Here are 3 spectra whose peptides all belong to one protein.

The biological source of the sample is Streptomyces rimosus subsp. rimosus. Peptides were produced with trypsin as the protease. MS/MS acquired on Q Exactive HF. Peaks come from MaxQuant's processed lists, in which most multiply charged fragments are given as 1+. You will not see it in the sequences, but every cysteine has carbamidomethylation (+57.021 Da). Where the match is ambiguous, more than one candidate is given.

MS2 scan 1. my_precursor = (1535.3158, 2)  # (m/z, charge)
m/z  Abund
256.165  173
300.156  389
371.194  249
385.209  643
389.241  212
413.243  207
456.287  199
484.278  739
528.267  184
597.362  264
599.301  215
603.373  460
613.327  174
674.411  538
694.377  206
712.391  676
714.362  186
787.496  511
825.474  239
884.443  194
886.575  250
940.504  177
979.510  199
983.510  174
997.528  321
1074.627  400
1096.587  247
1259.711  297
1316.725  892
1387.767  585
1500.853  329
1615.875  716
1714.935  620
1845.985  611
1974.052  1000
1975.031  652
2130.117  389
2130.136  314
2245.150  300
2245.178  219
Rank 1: AIAEVLDLDGVGAMVDIAGGQGMVLATLLEK, 99%
Matched peaks:
1974.052  y20
1316.725  y13
484.278  b5
1615.875  y16
712.391  b7
385.209  b4
1714.935  y17
1845.985  y18
1387.767  y14
674.411  y6
787.496  y7
603.373  y5
1074.627  y10
300.156  internal AEV
1500.853  y15
997.528  b10
2130.136  y22
2245.150  y23
1259.711  y12
597.362  b6
886.575  y8
1096.587  b11
825.474  b8
389.241  y3
413.243  internal IAEV
694.377  b7-18
979.510  b10-18
940.504  b9
256.165  b3

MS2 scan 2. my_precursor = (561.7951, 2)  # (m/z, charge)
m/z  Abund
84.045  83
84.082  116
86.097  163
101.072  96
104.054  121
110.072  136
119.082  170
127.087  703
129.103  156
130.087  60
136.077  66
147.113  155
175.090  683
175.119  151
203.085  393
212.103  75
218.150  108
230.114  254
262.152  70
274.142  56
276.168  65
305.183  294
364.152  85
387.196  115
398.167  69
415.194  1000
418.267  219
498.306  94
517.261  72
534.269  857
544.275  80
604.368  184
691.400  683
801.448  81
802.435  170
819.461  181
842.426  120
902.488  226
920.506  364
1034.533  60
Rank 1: AMTQSSVLSAK, 99%
Matched peaks:
175.090  a2
691.400  y7
203.085  b2
920.506  y9
305.183  y3
230.114  internal TQ
418.267  y4
604.368  y6
819.461  y8
802.435  y8-17
86.097  imm L/I
129.103  y1-18
147.113  y1
104.054  imm M
84.082  imm K-17
218.150  y2
101.072  imm Q
84.045  imm Q-17
801.448  y8-18
212.103  internal TQ-18
130.087  y1-17
274.142  internal SSV

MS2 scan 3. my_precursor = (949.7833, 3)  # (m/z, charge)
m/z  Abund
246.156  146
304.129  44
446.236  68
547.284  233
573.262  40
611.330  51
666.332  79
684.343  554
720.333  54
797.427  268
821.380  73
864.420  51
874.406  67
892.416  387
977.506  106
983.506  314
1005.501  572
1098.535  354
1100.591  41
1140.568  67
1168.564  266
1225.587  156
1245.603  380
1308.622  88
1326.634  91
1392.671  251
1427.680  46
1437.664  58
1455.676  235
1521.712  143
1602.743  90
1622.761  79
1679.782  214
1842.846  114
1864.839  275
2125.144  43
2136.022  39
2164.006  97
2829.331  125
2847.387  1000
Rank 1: TGREEFTALYGTEFFDWLHTAEAR, 99%
Matched peaks:
1005.501  b9
684.343  y6
892.416  b8
1245.603  y10
1098.535  y9
983.506  y8
1864.839  b16
797.427  y7
1168.564  b10
1392.671  y11
1455.676  b13
547.284  y5
1679.782  y14
1225.587  b11
246.156  y2
1521.712  y12
1842.846  y15
977.506  a9
2164.006  b18
1326.634  b12
1602.743  b14
1308.622  b12-18
1622.761  y13
666.332  y6-18
821.380  b7
446.236  y4
874.406  b8-18
1140.568  a10
1437.664  b13-18
720.333  b6
864.420  a8
1427.680  a13
573.262  b5
2136.022  a18

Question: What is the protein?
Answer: Multifunctional cyclase-dehydratase-3-O-methyl transferase TcmN (tcmN1, A0ABY3YTA2).

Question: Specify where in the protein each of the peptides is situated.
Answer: TGREEFTALYGTEFFDWLHTAEAR (125-148), AMTQSSVLSAK (157-167), AIAEVLDLDGVGAMVDIAGGQGMVLATLLEK (168-198).

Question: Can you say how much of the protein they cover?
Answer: Coverage 19% (66/345 residues).